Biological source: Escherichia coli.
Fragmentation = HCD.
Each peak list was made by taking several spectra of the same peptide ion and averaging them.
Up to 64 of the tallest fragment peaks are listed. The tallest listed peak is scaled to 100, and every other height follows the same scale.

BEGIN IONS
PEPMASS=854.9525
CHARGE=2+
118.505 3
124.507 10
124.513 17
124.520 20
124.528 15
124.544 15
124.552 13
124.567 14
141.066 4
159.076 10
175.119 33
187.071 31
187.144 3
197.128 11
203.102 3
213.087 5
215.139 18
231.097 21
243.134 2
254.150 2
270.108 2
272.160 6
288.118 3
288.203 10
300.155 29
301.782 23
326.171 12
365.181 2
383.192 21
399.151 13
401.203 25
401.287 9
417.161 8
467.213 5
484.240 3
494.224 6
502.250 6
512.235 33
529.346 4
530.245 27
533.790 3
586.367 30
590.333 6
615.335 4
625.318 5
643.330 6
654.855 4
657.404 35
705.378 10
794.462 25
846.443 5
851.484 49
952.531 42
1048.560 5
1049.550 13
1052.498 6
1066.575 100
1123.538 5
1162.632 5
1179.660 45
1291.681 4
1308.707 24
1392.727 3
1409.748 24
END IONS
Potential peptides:
1. GEITEINTGHAGQLLR	99%
Modifications: none
Theoretical neutral mass: 1707.8904 Da
Intensity explained: 80%
Organism: Escherichia coli
Peak assignments: a(2) (159.08), y(1) (175.12), b(2) (187.07), int. IT-CO (187.14), int. IT-H2O (197.13), int. TE-CO (203.10), int. TE-H2O (213.09), int. IT (215.14), int. TE (231.10), int. EI (243.13), a(3) (272.16), y(2) (288.20), b(3) (300.16), b(4)-H2O (383.19), b(4) (401.20), y(3) (401.29), a(5) (502.25), b(5)-H2O (512.24), y(4) (529.35), b(5) (530.25), y(10)^2 (533.79), y(5) (586.37), y(11)^2 (590.33), a(6) (615.34), b(6)-H2O (625.32), b(6) (643.33), y(12)^2 (654.86), y(6) (657.40), y(13)^2 (705.38), y(7) (794.46), precursor-NH3^2 (846.44), y(8) (851.48), y(9) (952.53), y(10)-H2O (1048.56), y(10)-NH3 (1049.55), b(10) (1052.50), y(10) (1066.58), b(11) (1123.54), y(11)-NH3 (1162.63), y(11) (1179.66), y(12)-NH3 (1291.68), y(12) (1308.71), y(13)-NH3 (1392.73), y(13) (1409.75)